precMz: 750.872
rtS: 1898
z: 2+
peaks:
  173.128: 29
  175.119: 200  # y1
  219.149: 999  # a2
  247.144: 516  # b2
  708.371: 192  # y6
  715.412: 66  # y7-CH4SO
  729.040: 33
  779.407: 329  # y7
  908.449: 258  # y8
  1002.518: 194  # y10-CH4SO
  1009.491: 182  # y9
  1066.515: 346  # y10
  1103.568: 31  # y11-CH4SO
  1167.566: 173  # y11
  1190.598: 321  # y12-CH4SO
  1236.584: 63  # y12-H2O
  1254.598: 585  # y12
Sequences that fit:
1. FVSTGTEATM(ox)TAIR 0.99
Explained intensity: 99% | Bonds covered: 8 of 13 | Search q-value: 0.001 | Precursor neutral mass: 1499.729 Da

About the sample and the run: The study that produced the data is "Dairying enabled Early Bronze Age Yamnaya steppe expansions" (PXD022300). Sample conditions: organism: Homo sapiens; material: dental calculus (ancient). The digestion used trypsin. Instrument used: Q Exactive HF.